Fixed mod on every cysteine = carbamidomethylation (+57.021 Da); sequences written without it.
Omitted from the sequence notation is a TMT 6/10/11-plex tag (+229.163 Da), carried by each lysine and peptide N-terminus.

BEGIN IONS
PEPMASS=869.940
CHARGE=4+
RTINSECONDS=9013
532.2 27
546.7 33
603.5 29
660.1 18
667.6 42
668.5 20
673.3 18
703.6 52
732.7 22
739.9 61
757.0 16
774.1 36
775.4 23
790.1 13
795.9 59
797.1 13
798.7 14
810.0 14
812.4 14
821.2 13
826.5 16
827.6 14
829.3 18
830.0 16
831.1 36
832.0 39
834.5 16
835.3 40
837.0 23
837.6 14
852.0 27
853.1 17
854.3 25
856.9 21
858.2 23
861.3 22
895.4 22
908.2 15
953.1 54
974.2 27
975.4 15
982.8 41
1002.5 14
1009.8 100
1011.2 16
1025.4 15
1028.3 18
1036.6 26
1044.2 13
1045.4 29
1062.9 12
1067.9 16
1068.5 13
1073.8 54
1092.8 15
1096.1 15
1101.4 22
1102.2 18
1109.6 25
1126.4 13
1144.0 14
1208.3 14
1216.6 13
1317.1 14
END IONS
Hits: {"IRS[+79.9663]IEALLEAGQAQDIQASQAEANQQQTR": 0.99}
Modified residues: phosphorylation on S3 | Calculated mass: 3475.7259 Da | Share of listed intensity explained: 42% | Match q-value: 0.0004 | Protein's organism: Mus musculus | Measured neutral mass: 3475.731 Da
Fragment annotation: b16 2+ (1009.8); b12 2+ (795.9); b15 2+ (953.1); b17 2+ (1073.8); b10 2+ (703.6); b9 2+ (667.6); y6 (774.1); b7 2+ (546.7); b8 2+ (603.5); y9 (1045.4); y4 (532.2); y8 (974.2); y19 2+ (1036.6); b14 2+ (895.4); y5 (660.1); y8 isotope (975.4); b5 or y16 2+ (908.2); b20 2+ (1216.6)

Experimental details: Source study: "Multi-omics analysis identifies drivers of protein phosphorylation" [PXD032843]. The analysed material came from Mus musculus. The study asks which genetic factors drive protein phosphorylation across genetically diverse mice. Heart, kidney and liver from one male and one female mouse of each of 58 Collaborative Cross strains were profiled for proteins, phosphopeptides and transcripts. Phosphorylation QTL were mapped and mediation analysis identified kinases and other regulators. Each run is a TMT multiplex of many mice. Experimental condition: strain: Collaborative Cross strains (mixed in multiplex); material: liver; treatment: fasted 6 hours; extract: Fe-NTA phosphopeptide enrichment; multiplexed samples: male and female mice of 58 Collaborative Cross strains plus pooled reference. Cleaved with trypsin. Fragmentation technique: CID. The fragment scans are low resolution (about ±0.5 m/z).